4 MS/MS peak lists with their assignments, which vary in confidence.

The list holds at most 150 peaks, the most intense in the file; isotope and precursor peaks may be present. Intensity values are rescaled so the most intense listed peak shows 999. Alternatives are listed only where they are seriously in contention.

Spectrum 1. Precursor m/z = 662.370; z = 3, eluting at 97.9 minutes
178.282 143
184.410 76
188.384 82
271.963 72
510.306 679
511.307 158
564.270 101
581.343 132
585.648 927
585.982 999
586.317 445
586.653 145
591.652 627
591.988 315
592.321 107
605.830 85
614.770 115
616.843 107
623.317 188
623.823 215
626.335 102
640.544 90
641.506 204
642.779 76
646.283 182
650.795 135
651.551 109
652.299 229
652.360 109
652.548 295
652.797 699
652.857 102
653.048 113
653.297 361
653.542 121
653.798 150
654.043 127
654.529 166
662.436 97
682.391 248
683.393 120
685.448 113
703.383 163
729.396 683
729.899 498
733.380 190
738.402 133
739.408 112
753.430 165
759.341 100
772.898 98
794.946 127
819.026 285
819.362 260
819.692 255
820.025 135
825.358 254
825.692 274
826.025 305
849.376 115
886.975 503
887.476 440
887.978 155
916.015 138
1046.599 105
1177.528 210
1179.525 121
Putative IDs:
* VLPPLPSNDIWATAIQLH, 90%
Mods: none | Elemental formula: C93H145N23O25 | Measured neutral mass: 1984.088 Da
Fragment assignments:
ion	m/z
y4	510.306
y16+++	591.652
y16++	886.975
y16++ M+1	887.476
y16+++ M+1	591.988
y6	682.391
y13++	733.380
y7	753.430
y4 M+1	511.307
y16++ M+2	887.978
y5	581.343
y6 M+1	683.393
y16+++ M+2	592.321
b10	1046.599

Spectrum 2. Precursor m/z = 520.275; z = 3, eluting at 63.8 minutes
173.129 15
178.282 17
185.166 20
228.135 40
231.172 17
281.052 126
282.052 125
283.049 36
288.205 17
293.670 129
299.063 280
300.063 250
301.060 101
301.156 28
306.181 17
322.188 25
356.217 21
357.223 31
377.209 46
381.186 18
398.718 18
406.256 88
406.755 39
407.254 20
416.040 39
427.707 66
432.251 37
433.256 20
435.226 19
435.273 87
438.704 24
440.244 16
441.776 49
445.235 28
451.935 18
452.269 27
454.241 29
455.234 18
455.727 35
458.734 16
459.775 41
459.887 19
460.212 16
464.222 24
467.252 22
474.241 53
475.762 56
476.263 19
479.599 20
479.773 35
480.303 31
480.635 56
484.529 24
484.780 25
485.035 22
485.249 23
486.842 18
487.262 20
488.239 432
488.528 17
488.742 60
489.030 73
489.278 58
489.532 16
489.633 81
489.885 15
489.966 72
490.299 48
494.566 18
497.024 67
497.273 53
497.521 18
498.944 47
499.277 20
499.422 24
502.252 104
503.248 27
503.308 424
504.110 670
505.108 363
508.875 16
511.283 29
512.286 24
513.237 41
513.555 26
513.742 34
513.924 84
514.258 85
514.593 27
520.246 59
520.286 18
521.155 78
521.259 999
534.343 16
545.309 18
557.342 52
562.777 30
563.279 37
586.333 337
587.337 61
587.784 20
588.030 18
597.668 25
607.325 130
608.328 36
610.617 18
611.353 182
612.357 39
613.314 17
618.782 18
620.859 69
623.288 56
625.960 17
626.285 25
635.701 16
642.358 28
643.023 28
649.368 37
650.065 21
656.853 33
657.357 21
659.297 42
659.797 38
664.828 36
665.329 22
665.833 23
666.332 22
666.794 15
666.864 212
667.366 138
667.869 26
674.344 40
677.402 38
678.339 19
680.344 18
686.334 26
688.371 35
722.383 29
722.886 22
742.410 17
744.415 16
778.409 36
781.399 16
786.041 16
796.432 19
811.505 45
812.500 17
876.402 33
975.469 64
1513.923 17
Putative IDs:
* M[+15.9949]VVHQGLEDVLFR, 45%
Measured neutral mass: 1557.803 Da
Fragment assignments:
ion	m/z
y10++	607.325
y3	435.273
prec-CH4SO+++	498.944
b9++	513.237
b10++ M+1	563.279
y5	649.368
y6	778.409
b8++	455.727
b9++ M+1	513.742
y11++	656.853
b10++	562.777
y2	322.188
y11++ M+1	657.357
prec-CH4SO+++ M+1	499.277
b7	781.399
y4	534.343

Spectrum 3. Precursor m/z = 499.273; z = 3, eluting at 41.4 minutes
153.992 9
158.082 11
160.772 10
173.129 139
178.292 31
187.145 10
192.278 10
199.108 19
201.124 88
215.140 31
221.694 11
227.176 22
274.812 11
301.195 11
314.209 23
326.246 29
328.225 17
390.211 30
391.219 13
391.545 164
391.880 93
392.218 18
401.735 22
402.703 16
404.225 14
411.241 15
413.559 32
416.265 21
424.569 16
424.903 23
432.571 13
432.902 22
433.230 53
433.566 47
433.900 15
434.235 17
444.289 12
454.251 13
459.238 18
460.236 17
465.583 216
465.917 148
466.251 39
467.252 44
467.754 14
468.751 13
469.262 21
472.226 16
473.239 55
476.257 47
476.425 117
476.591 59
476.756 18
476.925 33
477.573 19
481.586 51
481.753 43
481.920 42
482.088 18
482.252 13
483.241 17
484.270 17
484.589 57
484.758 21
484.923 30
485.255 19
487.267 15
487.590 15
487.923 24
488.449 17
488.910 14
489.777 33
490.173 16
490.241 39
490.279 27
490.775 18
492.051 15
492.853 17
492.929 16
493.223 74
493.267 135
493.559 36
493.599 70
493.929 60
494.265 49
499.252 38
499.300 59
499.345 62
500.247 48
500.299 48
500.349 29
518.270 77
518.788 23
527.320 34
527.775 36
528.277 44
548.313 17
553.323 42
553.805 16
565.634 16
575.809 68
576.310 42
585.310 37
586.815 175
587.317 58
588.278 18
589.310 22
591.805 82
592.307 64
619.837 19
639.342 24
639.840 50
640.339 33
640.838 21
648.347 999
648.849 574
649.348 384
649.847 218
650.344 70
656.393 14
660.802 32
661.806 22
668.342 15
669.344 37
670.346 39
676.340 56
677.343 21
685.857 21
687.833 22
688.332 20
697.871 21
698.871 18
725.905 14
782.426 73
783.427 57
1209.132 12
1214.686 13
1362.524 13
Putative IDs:
* SILQHIQSAQSQR, 75%
Measured neutral mass: 1494.797 Da
Fragment assignments:
ion	m/z
y11++	648.347
y11++ M+1	648.849
y11++ M+2	649.348
y11++ M+3	649.847
a2	173.129
prec-H2O+++	493.267
b2	201.124
y10++	591.805
y4	518.270
prec-H2O+++ M+1	493.599
y10++ M+1	592.307
prec-H2O+++ M+2	493.929
y6	676.340
y11-NH3++	639.840
prec-H2O+++ M+3	494.265
y9++ M+1	528.277
y9++	527.775
y11-NH3++ M+1	640.339
b9++	489.777
y3	390.211
b9++ M+1	490.279
y11-H2O++	639.342
b3	314.209
int. IL	227.176
y5	589.310
b7-H2O++	401.735
y6 M+1	677.343
y11-NH3++ M+2	640.838
b10++	553.805
y7++	402.703
b8++	454.251
y11+++	432.571

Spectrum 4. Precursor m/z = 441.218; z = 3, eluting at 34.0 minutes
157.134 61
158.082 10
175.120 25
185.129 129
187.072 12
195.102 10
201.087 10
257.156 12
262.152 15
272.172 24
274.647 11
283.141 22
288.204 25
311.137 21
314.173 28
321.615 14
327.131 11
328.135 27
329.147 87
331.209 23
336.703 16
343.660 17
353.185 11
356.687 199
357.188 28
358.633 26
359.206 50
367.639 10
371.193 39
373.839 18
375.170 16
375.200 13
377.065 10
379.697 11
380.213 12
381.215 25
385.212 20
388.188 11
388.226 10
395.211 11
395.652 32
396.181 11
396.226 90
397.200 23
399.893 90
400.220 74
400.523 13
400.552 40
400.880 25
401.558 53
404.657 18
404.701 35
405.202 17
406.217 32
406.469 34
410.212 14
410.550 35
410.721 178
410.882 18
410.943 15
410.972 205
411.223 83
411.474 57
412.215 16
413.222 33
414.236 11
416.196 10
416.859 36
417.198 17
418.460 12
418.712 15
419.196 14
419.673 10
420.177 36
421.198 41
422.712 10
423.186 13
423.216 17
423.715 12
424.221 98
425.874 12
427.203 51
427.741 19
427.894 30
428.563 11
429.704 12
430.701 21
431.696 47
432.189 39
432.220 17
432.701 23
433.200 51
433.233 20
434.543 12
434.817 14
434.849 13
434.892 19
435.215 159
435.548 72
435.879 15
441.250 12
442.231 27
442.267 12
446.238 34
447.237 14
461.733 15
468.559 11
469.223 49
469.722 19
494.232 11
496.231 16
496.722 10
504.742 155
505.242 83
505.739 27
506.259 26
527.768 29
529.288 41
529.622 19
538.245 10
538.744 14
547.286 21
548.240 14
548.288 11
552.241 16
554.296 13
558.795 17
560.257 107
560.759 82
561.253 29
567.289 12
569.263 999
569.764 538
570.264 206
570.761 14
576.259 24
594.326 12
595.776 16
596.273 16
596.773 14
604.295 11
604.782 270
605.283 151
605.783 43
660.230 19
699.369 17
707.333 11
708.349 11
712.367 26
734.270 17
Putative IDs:
* LAEAEAPATDGVR and a sodium ion in place of a proton (+21.982 Da), position not fixed by the fragments, 90%
Measured neutral mass: 1320.632 Da
Fragment assignments:
ion	m/z
y11++	569.263
y11++ M+1	569.764
y12++	604.782
y11++ M+2	570.264
prec-H2O+++	435.215
y10++	504.742
y12++ M+1	605.283
b2	185.129
y11-H2O++	560.257
y10++ M+1	505.242
y11-H2O++ M+1	560.759
prec-H2O+++ M+1	435.548
a2	157.134
y9++	469.223
y12++ M+2	605.783
y4	446.238
b3	314.173
y1	175.120
y3	331.209
y5	547.286
b4	385.212
y9++ M+1	469.722
y10-NH3++	496.231
y12-H2O++	595.776
y12-H2O++ M+1	596.273
prec-H2O+++ M+2	435.879
y12-H2O++ M+2	596.773
y4 M+1	447.237
y11++ M+3	570.761
y5 M+1	548.288
int. AE	201.087

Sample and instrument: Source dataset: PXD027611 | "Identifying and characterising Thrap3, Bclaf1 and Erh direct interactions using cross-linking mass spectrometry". The biological source of the sample is Mus musculus. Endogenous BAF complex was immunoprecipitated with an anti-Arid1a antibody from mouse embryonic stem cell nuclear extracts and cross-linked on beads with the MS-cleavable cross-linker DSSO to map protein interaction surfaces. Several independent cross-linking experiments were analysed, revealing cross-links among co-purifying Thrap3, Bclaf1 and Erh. Sample conditions: strain: mouse embryonic stem cells; material: nuclear extract; treatment: DSSO cross-linking; extract: anti-ARID1A immunoprecipitation, high-pH reversed-phase fractionated. Protease for the digest: trypsin. Instrument = Orbitrap Fusion Lumos; fragmentation = CID.